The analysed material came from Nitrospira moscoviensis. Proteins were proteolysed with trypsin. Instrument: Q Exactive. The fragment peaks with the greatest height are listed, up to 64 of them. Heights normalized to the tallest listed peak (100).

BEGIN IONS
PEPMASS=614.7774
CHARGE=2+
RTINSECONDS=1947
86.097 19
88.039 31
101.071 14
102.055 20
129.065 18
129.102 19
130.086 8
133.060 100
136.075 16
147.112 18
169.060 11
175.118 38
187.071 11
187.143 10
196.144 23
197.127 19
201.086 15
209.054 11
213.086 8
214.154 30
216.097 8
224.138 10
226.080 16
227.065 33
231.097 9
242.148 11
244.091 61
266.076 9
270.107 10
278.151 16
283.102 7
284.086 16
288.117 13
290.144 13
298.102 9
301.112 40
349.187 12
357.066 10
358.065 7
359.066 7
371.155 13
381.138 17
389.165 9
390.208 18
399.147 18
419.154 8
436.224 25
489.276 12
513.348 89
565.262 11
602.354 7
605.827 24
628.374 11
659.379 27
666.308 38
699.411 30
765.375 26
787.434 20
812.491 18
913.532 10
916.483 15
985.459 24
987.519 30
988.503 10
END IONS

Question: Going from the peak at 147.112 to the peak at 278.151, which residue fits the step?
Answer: The distance between the peaks is 131.039, which fits the residue mass of methionine (M), 131.040.

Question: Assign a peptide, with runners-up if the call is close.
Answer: DQGYVTESAMK (99%)

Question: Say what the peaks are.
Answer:
b2: 244.091
b3: 301.112
y6: 666.308
b2-NH3: 227.065
a1: 88.039
y7: 765.375
y4: 436.224
y9: 985.459
imm E: 102.055
y1-H2O: 129.102
y1: 147.112
b3-NH3: 284.086
y2: 278.151
b2-H2O: 226.080
imm Y: 136.075
imm Q: 101.071
int. ESA: 288.117
y3: 349.187
y5: 565.262
int. ESA-H2O: 270.107
int. TESA: 389.165
y1-NH3: 130.086
a2: 216.097
int. ESAM: 419.154
b3-H2O: 283.102
Apparently also in the isolation window: QLAEQGLVSQR, charge 2, m/z 614.83; its peaks: y1 175.118, b2 242.148, y3 390.208, y4 489.276, y5 602.354, y6 659.379, y7 787.434, y8 916.483, y9 987.519